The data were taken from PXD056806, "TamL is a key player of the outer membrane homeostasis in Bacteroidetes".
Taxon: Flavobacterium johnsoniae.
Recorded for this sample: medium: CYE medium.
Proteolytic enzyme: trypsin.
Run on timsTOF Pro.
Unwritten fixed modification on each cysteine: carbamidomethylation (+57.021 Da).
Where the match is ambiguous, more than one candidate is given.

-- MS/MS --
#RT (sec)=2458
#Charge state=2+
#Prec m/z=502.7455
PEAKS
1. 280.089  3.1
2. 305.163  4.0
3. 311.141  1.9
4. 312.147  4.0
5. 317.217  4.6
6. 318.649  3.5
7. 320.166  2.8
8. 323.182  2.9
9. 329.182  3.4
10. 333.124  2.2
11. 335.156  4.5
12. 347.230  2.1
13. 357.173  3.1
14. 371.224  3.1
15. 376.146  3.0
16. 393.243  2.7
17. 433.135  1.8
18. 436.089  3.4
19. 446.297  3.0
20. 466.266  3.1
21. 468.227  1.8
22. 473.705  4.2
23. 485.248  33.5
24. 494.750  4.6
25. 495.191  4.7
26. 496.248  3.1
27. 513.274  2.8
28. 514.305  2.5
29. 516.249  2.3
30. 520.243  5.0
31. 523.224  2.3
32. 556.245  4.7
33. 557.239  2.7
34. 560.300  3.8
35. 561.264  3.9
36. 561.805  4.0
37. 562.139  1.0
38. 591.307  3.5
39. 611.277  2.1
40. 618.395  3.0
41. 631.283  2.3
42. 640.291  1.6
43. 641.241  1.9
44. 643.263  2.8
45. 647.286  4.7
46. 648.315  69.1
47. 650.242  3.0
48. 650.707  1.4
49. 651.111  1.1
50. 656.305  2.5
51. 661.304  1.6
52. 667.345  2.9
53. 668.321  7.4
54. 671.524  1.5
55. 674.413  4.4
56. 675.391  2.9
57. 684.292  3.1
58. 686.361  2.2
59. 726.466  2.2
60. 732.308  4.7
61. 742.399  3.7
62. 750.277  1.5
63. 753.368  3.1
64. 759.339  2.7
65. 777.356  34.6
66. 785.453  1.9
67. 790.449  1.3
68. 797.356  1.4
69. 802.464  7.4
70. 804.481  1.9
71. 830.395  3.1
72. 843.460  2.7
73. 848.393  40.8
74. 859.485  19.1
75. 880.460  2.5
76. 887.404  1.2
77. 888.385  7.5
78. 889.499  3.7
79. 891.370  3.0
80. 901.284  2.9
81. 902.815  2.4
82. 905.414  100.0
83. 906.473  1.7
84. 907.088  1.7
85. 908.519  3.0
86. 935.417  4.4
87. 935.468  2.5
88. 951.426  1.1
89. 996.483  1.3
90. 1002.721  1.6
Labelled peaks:
ion	m/z
y(2)-NH3	305.163
internal YF	311.141
a(4)	329.182
b(4)	357.173
y(3)-NH3	468.227
y(3)	485.248
b(5)	520.243
y(4)-NH3	631.283
y(4)	648.315
y(5)-H2O	759.339
y(5)	777.356
y(6)-H2O	830.395
y(6)	848.393
y(7)-H2O	887.404
y(7)-NH3	888.385
y(7)	905.414
Proposed peptide: VGAEYYFR
Estimated confidence: very strong
Other candidates: n/a
Monoisotopic mass: 1003.4763 Da; Error: +0.1 ppm; Matched intensity: 58%; Backbone bonds with an ion: 5 of 7; Species: Flavobacterium johnsoniae; Order not shown by the fragments: Y6-R8